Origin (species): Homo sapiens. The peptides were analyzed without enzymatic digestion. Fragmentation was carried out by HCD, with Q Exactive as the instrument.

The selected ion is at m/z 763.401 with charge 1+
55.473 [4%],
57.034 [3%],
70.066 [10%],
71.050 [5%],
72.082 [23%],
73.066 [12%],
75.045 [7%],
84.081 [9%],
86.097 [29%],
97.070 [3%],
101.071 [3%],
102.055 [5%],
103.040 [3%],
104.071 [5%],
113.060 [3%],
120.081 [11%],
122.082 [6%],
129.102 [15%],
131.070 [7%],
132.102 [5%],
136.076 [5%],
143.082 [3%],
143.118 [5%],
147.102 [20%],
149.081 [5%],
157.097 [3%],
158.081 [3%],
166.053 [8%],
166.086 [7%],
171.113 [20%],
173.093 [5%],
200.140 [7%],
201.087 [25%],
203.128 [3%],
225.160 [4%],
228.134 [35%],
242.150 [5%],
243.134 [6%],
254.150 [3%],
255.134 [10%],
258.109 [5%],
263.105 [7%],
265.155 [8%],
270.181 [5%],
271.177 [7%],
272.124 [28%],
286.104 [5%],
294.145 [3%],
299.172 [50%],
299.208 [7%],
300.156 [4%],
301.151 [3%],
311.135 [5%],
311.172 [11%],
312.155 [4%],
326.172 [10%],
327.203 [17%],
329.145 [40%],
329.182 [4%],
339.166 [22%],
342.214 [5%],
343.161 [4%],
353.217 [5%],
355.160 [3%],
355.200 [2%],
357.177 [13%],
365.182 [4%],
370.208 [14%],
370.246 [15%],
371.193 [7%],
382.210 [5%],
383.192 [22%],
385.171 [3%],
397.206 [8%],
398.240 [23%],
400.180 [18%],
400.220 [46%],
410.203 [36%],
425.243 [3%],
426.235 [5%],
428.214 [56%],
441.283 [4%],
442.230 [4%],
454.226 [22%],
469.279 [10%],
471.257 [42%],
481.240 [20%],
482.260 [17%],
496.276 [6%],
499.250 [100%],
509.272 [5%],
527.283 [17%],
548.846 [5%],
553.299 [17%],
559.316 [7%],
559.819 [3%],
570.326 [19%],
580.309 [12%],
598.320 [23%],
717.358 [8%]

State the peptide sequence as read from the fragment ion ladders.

A precursor at m/z 763.401 with charge 1+ means a neutral mass of 762.394 Da.

From the N-terminus, the b series, with one proton (1.007) as its origin:
b2 201.087: +200.080 = possibly A + E, or C + P
b3 272.124: +71.037 = A
b4 329.145: +57.021 = G
b5 428.214: +99.069 = V
b6 499.250: +71.036 = A
b7 598.320: +99.070 = V
Beyond the last b ion, up to the whole peptide (MH+, less water): 147.07 = F

Partial sequence: <gap 200.080>AGVAVF.

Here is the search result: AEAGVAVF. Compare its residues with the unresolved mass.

The gap of 200.080 is AE, calculated 200.080.
Total: 762.391 Da calculated, 762.394 Da from the precursor.

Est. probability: 0.99
Annotated peaks: 166.086 -> y(1); 265.155 -> y(2); 201.087 -> b(2); 272.124 -> b(3); 329.145 -> b(4); 428.214 -> b(5); 499.250 -> b(6); 598.320 -> b(7); 311.135 -> b(4)-H2O; 410.203 -> b(5)-H2O; 481.240 -> b(6)-H2O; 580.309 -> b(7)-H2O; 173.093 -> a(2); 301.151 -> a(4); 400.220 -> a(5); 471.257 -> a(6); 570.326 -> a(7); 228.134 -> int AGV; 258.109 -> int EAG; 270.181 -> int VAV; 299.172 -> int AGVA; 327.203 -> int GVAV; 357.177 -> int EAGV; 72.082 -> immonium V; 102.055 -> immonium E; 120.081 -> immonium F